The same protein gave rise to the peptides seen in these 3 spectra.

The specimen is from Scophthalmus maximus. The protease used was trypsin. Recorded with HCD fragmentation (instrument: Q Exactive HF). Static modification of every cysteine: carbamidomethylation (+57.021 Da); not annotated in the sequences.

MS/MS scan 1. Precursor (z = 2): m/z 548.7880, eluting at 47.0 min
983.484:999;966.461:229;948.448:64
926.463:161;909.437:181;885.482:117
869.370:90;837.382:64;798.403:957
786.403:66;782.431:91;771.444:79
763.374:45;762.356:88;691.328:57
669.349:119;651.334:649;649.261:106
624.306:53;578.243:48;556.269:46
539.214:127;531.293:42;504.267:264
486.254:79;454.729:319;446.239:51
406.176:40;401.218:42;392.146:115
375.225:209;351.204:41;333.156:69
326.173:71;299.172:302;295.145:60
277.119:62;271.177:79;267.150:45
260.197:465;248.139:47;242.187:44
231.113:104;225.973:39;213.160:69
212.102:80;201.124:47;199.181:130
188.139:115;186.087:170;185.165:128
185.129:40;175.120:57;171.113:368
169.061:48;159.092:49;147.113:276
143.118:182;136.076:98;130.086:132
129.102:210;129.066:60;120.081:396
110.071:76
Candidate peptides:
- LGQFFEDLK, 99%
Fragment assignments: Imm-F 120.081 | y1-H2O 129.102 | y1-NH3 130.086 | a2 143.118 | y1 147.113 | b2 171.113 | int(GQ) 186.087 | y2-H2O 242.187 | y2 260.197 | int(FF-CO) 267.150 | a3 271.177 | int(FE) 277.119 | int(FF) 295.145 | b3 299.172 | y5++ 326.173 | int(GQF) 333.156 | y3 375.225 | int(FED) 392.146 | b4 446.239 | y7-H2O++ 454.729 | y4-H2O 486.254 | y4 504.267 | int(FFED) 539.214 | y5 651.334 | y6 798.403 | b7 837.382 | y7-NH3 909.437 | y7 926.463 | y8-NH3 966.461 | y8 983.484
Probably mixed in: RNPMGLIVALDDNSK [z=3] - b5 556.269 | y5 578.243 | b6 669.349 | y6 691.328 | b7 782.431

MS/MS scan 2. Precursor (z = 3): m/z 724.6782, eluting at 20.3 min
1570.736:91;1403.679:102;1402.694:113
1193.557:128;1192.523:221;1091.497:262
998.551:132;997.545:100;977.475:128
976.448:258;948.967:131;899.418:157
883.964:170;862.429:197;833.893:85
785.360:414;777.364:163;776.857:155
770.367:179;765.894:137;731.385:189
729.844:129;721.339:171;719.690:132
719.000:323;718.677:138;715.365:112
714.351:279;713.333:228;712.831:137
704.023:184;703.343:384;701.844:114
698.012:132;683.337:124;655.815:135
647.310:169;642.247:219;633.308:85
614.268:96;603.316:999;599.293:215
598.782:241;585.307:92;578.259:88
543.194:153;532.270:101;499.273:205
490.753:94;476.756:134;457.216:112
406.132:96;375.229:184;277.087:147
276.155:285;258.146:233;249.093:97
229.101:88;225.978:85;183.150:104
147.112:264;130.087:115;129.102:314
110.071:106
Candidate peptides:
- M(ox)EEHVKPLTDNMQPMVEK, 99%
Fragment assignments: Imm-H 110.071 | y1-H2O 129.102 | y1-NH3 130.087 | y1 147.112 | int(PM) 229.101 | a2 249.093 | y2-H2O 258.146 | y2 276.155 | b2 277.087 | y3 375.229 | b3 406.132 | int(PMVE) 457.216 | b8++ 490.753 | b9-H2O++ 532.270 | b4 543.194 | b5-CH4SO 578.259 | y5-H2O 585.307 | b10++ 598.782 | y5 603.316 | a5 614.268 | b5 642.247 | b11-NH3++ 647.310 | b11++ 655.815 | y12++ 701.844 | b12-NH3++ 712.831 | b12-NH3++ iso1 713.333 | y6-NH3 714.351 | precursor-H2O+++ 718.677 | precursor-NH3+++ 719.000 | b12++ 721.339 | y6 731.385 | y13++ 765.894 | b6 770.367 | b13-NH3++ 776.857 | b13-NH3++ iso1 777.364 | b13++ 785.360 | b14++ 833.893 | y7 862.429 | y15++ 883.964 | b15++ 899.418 | y8 976.448 | y9 1091.497 | y10 1192.523 | y12 1402.694

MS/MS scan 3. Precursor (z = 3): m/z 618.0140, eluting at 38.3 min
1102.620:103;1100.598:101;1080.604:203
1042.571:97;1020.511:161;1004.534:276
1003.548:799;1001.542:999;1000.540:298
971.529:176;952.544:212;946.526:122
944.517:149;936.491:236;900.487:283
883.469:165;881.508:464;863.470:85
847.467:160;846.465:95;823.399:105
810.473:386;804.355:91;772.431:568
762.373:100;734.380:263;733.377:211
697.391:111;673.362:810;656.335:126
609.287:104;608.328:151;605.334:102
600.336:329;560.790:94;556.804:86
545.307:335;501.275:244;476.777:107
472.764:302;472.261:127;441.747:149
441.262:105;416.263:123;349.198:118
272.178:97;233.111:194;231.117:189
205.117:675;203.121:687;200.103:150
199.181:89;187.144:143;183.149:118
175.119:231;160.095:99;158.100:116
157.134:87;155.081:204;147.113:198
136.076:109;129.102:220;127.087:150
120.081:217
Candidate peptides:
- KTQLEPLAAQVQEQLR, 99%
Fragment assignments: y1 175.119 | b6++ 349.198 | y3 416.263 | b8++ 441.262 | y7-H2O++ 441.747 | b9++ 476.777 | y4 545.307 | b5 600.336 | y5-NH3 656.335 | y5 673.362 | b6 697.391 | y6 772.431 | b7 810.473 | b8 881.508 | y7-NH3 883.469 | y7 900.487 | b9 952.544 | y8 971.529 | y9 1042.571 | b10 1080.604

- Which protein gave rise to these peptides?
  Putative type-4 ice-structuring protein-like (LOC118291851, A0A2U9CZM5).

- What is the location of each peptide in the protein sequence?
  LGQFFEDLK (29-37), KTQLEPLAAQVQEQLR (65-80), MEEHVKPLTDNMQPMVEK (86-103).

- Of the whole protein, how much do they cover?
  Sequence coverage is 35% (43 of 124 residues).